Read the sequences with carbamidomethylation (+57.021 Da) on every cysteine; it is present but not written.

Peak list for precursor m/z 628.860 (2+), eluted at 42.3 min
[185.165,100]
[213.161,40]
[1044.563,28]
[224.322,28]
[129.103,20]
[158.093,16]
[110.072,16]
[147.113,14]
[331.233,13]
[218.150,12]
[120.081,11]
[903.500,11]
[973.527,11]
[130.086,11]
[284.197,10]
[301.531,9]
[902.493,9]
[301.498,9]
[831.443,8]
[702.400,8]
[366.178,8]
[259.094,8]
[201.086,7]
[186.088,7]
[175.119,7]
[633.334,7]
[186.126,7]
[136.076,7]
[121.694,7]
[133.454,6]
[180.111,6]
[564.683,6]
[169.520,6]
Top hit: IVAAAEEELLAK - 0.99
Chemical formula: C56H97N13O19 | Intensity explained: 63% | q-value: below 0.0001 | Observed mass: 1255.705 Da | Order taken from the database: I1-V2, E7-L9
Peaks accounted for: 147.113 [y1], 218.150 [y2], 331.233 [y3], 702.400 [y6], 831.443 [y7], 902.493 [y8], 973.527 [y9], 1044.563 [y10], 213.161 [b2], 284.197 [b3], 129.103 [y1-18], 130.086 [y1-17], 185.165 [a2], 201.086 [internal AE], 259.094 [internal EE]

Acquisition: Taxon: Streptomyces peucetius subsp. caesius. Protein cleavage by trypsin. Recorded with HCD fragmentation (instrument: Q Exactive HF).